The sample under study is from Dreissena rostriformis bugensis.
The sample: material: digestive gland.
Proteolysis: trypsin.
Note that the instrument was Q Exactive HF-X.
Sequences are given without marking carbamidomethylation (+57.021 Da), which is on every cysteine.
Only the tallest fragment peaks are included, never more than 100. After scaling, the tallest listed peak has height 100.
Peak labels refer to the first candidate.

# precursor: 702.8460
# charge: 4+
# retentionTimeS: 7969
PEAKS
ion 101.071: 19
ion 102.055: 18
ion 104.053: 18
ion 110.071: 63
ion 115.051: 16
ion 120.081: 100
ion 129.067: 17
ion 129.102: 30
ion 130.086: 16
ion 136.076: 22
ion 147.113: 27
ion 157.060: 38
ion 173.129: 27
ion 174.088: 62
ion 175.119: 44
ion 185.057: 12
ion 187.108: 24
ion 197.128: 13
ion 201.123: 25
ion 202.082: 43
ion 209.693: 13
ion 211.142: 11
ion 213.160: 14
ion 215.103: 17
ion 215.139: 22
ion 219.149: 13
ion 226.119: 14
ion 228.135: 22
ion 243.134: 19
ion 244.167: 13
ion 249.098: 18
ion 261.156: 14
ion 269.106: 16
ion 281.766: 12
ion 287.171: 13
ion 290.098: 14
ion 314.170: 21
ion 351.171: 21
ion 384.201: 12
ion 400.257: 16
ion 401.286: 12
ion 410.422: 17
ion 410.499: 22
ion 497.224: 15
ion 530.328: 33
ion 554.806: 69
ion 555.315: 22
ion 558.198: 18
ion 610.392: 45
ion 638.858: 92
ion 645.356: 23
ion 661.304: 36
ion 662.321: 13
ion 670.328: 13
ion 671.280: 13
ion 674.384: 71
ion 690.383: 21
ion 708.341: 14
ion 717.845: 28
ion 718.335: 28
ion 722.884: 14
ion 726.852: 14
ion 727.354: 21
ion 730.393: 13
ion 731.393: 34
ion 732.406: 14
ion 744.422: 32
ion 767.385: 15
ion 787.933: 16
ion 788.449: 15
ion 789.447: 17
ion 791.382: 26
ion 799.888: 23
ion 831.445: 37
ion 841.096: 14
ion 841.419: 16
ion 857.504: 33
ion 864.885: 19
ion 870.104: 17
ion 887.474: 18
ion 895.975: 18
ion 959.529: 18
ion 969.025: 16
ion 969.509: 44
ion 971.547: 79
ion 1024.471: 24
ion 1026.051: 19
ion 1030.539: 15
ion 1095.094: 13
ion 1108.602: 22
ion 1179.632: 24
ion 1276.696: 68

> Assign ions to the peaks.
ion	m/z
y1 +R	175.119
y3 +IL	401.286
y4 +E	530.328
y5 +D	645.356
y6 +V	744.422
y7 +I	857.504
y8 +N	971.547
y9 +H	1108.602
y9^2+	554.806
y10 +A	1179.632
y11 +P	1276.696
y11^2+	638.858
y13^2+ +NA	731.393
y14^2+ +I	787.933
y15^2+ +S	831.445
y17^2+ +FQ	969.025
b2 +NS	202.082
y13-NH3^2+	722.884
b2-NH3	185.057
b19-NH3^2+	1024.471
a2	174.088
int. SI-CO	173.129
int. VD-CO	187.108
int. SI	201.123
int. IV	213.160
int. VD	215.103
int. EI-CO	215.139
int. IN	228.135
int. EI	243.134
int. MH	269.106
int. SSD	290.098
immonium Q	101.071
immonium E	102.055
immonium M	104.053
immonium H	110.071
immonium F	120.081

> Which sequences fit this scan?
NSSSDMHIFQSINAPAHNIVDEILR
Match probability: 0.99

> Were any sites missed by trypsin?
Count: 0.

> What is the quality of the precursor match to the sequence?
The calculated value is m/z 702.8488, and the resulting error is -4.0 ppm.

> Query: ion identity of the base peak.
The annotation at m/z 120.081 is immonium F, which stands for the immonium ion of phenylalanine.

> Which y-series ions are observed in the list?
y1, y3, y4, y5, y6, y7, y8, y9, y10, y11, y13, y14, y15 and y17.